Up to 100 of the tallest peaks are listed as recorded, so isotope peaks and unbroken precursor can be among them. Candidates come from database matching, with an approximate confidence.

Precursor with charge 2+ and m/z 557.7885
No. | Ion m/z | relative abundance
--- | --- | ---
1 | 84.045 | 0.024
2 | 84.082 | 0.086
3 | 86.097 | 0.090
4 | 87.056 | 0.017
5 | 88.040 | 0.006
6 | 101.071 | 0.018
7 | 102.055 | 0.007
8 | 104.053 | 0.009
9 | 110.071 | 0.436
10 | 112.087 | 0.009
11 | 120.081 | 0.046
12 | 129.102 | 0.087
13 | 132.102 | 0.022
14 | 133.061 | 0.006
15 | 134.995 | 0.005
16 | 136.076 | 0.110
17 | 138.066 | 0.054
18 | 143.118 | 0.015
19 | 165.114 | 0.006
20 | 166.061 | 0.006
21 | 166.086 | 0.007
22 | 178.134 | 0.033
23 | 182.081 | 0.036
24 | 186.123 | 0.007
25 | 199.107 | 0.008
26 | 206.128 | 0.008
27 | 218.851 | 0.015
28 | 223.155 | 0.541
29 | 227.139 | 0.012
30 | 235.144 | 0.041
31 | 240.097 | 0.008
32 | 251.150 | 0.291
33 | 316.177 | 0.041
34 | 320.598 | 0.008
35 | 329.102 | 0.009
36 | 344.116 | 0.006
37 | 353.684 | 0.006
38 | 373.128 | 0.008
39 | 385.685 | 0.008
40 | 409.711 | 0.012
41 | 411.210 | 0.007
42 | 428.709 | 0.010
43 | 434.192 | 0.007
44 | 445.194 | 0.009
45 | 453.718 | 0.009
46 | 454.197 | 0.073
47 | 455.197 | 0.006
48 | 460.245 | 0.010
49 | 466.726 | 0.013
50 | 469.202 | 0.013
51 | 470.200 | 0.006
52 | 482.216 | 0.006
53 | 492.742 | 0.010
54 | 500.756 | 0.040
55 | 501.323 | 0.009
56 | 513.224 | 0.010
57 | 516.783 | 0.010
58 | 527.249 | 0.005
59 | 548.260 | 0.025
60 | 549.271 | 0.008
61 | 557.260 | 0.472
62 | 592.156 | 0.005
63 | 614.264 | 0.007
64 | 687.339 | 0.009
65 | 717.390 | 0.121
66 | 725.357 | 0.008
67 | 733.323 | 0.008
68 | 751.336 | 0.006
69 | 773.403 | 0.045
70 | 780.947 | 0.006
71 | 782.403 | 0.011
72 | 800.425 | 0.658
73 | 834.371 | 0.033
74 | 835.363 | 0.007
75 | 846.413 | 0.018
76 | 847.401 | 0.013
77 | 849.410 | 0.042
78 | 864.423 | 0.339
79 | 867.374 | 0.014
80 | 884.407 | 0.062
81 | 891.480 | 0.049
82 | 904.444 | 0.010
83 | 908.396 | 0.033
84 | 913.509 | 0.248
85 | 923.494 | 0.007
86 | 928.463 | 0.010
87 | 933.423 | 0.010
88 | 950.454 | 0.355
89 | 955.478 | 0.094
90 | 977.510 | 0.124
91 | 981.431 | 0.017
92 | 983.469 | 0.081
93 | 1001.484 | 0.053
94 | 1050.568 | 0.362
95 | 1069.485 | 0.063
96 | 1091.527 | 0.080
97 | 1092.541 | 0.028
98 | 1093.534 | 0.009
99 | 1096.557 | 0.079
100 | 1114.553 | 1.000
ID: HIM[+15.9949]SERNVL (0.99)
Mass error: +2.1 ppm; Matched intensity: 46%; Cleavages seen: 7 of 8; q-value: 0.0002; From protein: Serine/threonine-protein kinase Sgk1 (SGK1, O00141); Position in protein: 142-150; Residues whose order the peaks leave open: S4-E5
Annotation: 84.045 imm E-H2O; 86.097 imm L/I; 87.056 imm N; 102.055 imm E; 104.053 imm M; 110.071 imm H; 112.087 imm R-NH3; 132.102 y(1); 223.155 a(2); 251.150 b(2); 385.685 b(6)++; 434.192 b(7)-NH3++; 501.323 y(4); 549.271 prec-NH3++; 614.264 b(5); 717.390 y(6); 800.425 y(7)-CH4SO; 846.413 y(7)-H2O; 847.401 y(7)-NH3; 864.423 y(7); 867.374 b(7)-NH3; 884.407 b(7); 913.509 y(8)-CH4SO; 955.478 a(8); 977.510 y(8); 983.469 b(8)

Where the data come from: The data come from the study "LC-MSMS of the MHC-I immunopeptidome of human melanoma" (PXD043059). Sample species: Homo sapiens. Recorded for this sample: extract: MHC class I immunoprecipitated peptides. The workflow contained no protease digestion step. The mass spectrometer was orbitrap.